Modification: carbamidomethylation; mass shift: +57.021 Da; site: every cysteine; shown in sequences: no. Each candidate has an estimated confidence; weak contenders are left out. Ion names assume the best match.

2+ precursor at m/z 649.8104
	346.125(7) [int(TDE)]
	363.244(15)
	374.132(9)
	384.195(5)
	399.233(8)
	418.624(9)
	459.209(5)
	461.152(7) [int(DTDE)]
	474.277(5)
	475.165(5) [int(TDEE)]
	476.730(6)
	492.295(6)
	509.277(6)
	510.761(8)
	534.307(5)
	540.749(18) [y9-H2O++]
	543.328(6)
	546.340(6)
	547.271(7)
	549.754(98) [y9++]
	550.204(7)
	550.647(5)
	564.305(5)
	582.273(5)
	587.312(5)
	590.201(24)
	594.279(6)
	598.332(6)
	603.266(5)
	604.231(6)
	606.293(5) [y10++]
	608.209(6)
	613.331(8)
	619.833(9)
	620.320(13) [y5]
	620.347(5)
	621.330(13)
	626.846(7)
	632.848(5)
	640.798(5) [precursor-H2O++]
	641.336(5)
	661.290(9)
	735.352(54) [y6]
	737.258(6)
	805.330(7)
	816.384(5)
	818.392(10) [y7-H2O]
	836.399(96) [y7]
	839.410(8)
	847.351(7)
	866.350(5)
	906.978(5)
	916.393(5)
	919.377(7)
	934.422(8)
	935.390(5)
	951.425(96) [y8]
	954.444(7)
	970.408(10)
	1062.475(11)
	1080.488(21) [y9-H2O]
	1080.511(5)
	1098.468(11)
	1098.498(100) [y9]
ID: SIFDTDEEKSK
Certainty: high, 99%
Molecular formula: C55H87N13O23; Matched intensity: 60%; Bond coverage: 6 of 10; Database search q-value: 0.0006; Measured neutral mass: 1297.606 Da

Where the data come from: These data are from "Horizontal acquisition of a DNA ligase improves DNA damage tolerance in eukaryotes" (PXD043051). Biological source: Adineta vaga. Experimental condition: material: whole animal soluble protein extract. The digestion used trypsin. These spectra were measured on timsTOF Pro.